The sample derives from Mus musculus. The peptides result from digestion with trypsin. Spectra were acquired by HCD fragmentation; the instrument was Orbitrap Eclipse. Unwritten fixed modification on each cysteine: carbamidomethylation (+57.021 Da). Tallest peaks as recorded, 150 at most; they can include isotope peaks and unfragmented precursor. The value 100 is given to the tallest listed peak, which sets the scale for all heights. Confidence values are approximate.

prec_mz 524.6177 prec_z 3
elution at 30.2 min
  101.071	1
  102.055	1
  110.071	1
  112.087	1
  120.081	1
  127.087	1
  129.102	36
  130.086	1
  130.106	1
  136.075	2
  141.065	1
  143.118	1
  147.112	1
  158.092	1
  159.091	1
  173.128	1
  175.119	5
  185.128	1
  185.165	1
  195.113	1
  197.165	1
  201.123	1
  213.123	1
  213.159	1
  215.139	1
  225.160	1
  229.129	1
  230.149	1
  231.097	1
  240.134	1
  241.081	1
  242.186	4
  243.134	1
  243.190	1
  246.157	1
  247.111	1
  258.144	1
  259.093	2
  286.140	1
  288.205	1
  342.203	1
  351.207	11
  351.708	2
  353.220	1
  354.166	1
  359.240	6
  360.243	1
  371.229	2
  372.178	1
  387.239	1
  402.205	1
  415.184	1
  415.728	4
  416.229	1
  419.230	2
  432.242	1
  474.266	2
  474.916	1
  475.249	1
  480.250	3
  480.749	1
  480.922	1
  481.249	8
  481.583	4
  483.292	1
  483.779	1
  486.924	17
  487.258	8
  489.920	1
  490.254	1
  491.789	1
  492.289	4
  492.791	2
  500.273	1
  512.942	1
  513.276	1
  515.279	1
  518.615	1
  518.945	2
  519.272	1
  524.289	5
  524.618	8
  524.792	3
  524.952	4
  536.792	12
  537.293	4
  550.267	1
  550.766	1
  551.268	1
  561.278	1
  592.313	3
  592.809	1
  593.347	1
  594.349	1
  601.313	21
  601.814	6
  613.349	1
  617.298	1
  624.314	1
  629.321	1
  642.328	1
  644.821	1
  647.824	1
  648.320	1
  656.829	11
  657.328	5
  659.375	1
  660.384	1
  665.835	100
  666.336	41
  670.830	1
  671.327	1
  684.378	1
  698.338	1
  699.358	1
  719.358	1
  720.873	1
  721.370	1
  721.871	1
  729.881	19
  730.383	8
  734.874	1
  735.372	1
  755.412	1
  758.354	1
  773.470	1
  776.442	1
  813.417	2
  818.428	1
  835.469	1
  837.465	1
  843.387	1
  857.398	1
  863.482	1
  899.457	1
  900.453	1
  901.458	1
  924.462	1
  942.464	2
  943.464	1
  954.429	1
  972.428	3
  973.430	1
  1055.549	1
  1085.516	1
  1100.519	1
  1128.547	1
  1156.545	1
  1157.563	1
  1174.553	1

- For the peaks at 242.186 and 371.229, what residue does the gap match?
  The distance between the peaks is 129.043, which fits the residue mass of glutamate (E), 129.043.

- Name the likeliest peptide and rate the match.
  - LKEELEEARDIAR [99%]

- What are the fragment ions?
  E immonium 102.055
R-NH3 immonium 112.087
y1-NH3 158.092
y1 175.119
int. IA 185.128
int. EL-CO 215.139
b2-NH3 225.160
y2-NH3 229.129
int. KE-CO 230.149
int. EE-CO 231.097
int. KE-H2O 240.134
int. EE-H2O 241.081
b2 242.186
int. EL 243.134
b2 13C 243.190
y2 246.157
int. KE 258.144
int. EE 259.093
y6-H2O^2 342.203
y6^2 351.207
y6^2 13C 351.708
b3-H2O 353.220
int. EEL-H2O 354.166
y3 359.240
y3 13C 360.243
b3 371.229
int. EEL 372.178
y7^2 415.728
y7^2 13C 416.229
y4 474.266
y8^2 480.250
y8^2 13C 480.749
y12^3 486.924
y12^3 13C 487.258
b4 500.273
p-H2O^3 518.615
p-NH3^3 518.945
p^3 524.618
p^3 13C 524.952
y9^2 536.792
y9^2 13C 537.293
y10-H2O^2 592.313
y10^2 601.313
y10^2 13C 601.814
y11-H2O^2 656.829
y11-H2O^2 13C 657.328
y11^2 665.835
y11^2 13C 666.336
y6-NH3 684.378
y12-H2O^2 720.873
y12-NH3^2 721.370
y12-NH3^2 13C 721.871
y12^2 729.881
y12^2 13C 730.383
y7-NH3 813.417
b8-H2O 924.462
y9-NH3 1055.549